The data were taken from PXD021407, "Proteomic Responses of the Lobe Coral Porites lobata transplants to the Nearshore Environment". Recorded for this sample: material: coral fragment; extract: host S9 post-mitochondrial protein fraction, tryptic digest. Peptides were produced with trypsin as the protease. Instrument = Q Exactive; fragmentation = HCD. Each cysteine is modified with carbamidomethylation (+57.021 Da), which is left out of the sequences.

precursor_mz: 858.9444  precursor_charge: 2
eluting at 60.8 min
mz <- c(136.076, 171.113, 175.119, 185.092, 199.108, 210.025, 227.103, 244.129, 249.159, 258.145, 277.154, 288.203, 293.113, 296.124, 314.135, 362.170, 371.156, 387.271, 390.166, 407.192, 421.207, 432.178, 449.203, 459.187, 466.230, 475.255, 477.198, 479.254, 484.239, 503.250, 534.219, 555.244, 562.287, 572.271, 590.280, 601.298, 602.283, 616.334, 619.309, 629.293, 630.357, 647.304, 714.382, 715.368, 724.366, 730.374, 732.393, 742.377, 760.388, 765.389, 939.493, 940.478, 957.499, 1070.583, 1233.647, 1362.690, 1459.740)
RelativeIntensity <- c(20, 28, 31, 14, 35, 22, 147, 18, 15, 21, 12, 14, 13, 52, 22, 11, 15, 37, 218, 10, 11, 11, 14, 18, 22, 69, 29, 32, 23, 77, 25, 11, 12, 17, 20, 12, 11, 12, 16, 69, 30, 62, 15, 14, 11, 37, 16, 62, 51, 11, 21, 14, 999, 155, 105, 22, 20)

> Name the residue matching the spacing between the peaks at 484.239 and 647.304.
The difference is 163.065, which corresponds to tyrosine (Y), residue mass 163.063.

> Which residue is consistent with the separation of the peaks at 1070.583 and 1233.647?
A gap of 163.064 fits tyrosine (Y), residue mass 163.063.

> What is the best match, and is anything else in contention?
LGSPEYIPTEQDVLR
Conf.: confident

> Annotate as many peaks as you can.
immonium Y 136.076, b2 171.113, y1 175.119, int(SP) 185.092, int(PT) 199.108, int(PE) 227.103, int(YI-CO) 249.159, b3 258.145, int(YI) 277.154, y2 288.203, int(EY) 293.113, int(SPE-H2O) 296.124, int(SPE) 314.135, int(GSPE) 371.156, y3 387.271, int(PEY) 390.166, b5-H2O 466.230, int(YIPT) 475.255, int(SPEY) 477.198, y8++ 479.254, b5 484.239, int(PEYI) 503.250, a6 619.309, b6-H2O 629.293, y5 630.357, b6 647.304, y12++ 730.374, a7 732.393, b7-H2O 742.377, b7 760.388, y8-H2O 939.493, b9-H2O 940.478, y8 957.499, y9 1070.583, y10 1233.647, y11 1362.690, y12 1459.740

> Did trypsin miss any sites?
No missed sites.

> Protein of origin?
Guanine nucleotide-binding protein G(I) subunit alpha (PLOB_00031235, A0ABN8MU20), residues 162 to 176.